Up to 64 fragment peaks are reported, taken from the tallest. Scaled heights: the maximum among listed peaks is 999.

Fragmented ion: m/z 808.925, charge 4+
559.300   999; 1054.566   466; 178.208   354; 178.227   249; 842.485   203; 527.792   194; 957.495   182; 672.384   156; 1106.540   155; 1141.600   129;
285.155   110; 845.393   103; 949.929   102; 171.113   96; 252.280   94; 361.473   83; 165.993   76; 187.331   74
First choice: GLNVDQLNMLGEK[+114.0429]LLGPNASPDGLIPWTR, 90%
Mods: a diglycine remnant of ubiquitin on K13
Chemical formula: C142H230N40O44S
Calculated monoisotopic mass: 3231.6710 Da
Matched intensity: 62%
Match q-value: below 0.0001
Species: Homo sapiens
Precursor neutral mass: 3231.671 Da
Order taken from the database: G1-L2, V4-A19, P21-D22, G23-L24, P26-R29
Peak assignments: b2 (171.113) | b3 (285.155) | y9 2+ (527.792) | y4 (559.300) | y5 (672.384) | y7 (842.485) | y9 (1054.566) | y10 (1141.600)

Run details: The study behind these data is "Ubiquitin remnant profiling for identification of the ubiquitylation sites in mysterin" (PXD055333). Species sampled: Homo sapiens. Proteins were proteolysed with trypsin. MS instrument: Orbitrap Fusion Lumos | fragmentation: HCD.